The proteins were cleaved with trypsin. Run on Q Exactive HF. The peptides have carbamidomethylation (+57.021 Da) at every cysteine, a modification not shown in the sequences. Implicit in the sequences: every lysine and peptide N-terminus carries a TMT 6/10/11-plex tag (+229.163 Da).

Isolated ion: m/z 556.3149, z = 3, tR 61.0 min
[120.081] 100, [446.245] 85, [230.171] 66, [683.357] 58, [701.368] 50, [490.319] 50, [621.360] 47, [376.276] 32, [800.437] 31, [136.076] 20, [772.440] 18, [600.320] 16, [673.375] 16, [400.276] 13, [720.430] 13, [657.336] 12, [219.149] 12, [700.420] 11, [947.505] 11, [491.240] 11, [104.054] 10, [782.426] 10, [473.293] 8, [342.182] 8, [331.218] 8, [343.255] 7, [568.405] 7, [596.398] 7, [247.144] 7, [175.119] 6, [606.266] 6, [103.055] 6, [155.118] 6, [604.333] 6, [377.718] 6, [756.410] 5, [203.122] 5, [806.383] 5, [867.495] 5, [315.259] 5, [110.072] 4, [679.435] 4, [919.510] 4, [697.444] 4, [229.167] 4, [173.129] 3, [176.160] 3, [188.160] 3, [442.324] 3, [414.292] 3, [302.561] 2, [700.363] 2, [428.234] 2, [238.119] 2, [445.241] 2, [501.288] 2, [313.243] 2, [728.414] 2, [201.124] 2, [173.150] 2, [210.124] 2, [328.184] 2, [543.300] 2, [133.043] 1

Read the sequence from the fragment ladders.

The neutral mass of the precursor (m/z 556.3149, 3+) is 1665.923 Da.

y ladder from the C-terminus, baseline water + proton = 19.018:
y1 376.276: +357.258 = K(+229.16)
y2 490.319: +114.043 = N
y3 621.360: +131.041 = M
y4 720.430: +99.070 = V
y5 867.495: +147.065 = F
The gap from the last y ion to the whole peptide (MH+) is 799.44, which corresponds to a gap of unknown composition

b-ion series, N-terminus onward, starting at 1.007 (a proton):
b1 331.218: +330.211 = T with the terminal +229.16
b2 446.245: +115.027 = D
b3 543.300: +97.055 = P
b4 600.320: +57.020 = G
b5 701.368: +101.048 = T
b6 800.437: +99.069 = V
b7 947.505: +147.068 = F

Peptide matched to the spectrum: TDPGTVFVMNK, computed mass 1665.917 Da.

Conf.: 0.99
Annotated peaks: imm M 104.05 | imm F 120.08 | int TV-CO 173.13 | int TV 201.12 | int VF-CO 219.15 | cleaved tag 230.17 | int VF 247.14 | b1 331.22 | y1 376.28 | b2-H2O 428.23 | b2 446.25 | y2-NH3 473.29 | y2 490.32 | b3 543.30 | b4 600.32 | y3-NH3 604.33 | y3 621.36 | a5 673.38 | b5-H2O 683.36 | b5 701.37 | y4 720.43 | a6 772.44 | b6-H2O 782.43 | b6 800.44 | y5 867.50 | a7 919.51 | b7 947.51